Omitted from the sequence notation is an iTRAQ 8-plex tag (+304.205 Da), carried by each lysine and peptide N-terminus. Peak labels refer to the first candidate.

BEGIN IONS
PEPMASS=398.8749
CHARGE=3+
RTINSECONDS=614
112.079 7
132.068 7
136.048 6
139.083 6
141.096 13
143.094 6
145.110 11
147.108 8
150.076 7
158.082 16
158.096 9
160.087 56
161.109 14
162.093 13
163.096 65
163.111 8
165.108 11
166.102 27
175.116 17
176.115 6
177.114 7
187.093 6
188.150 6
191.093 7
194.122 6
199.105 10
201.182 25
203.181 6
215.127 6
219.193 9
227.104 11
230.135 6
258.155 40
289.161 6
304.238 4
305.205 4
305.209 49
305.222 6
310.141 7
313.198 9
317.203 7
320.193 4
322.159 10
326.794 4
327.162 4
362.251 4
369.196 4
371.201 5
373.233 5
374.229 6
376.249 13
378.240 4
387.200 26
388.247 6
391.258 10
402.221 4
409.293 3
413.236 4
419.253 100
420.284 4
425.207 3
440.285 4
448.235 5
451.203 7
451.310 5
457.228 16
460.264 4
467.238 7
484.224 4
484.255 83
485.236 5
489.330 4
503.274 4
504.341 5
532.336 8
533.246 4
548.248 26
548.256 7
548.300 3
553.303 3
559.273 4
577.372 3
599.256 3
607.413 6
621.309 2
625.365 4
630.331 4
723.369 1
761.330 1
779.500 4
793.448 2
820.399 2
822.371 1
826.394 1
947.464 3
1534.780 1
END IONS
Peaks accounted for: y_1 = 175.116; y_2-CH4SO = 258.155; cleaved tag = 305.209; y_2 = 322.159; y_3-CH4SO = 387.200; a_1 = 391.258; b_1 = 419.253; y_3 = 451.203; a_2 = 504.341; b_2 = 532.336; y_4 = 548.248; b_3-NH3 = 630.331
Plausible peptides:
1. NLDPEM(+15.99)R, 98%
Mods: oxidation on M6
Calculated monoisotopic mass: 1193.6017 Da
Mass error: +1.0 ppm
Share of listed intensity explained: 30%
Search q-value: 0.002
Precursor neutral mass: 1193.603 Da
Order not fixed by the main ion series: none

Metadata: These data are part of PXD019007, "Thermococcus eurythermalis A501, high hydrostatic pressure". The sample was prepared from Thermococcus eurythermalis. Sample details: strain: A501; material: cells; medium: Thermococcales rich medium; genome: CP008887-CP008888. Digestion: trypsin. Acquisition was done on TripleTOF 5600.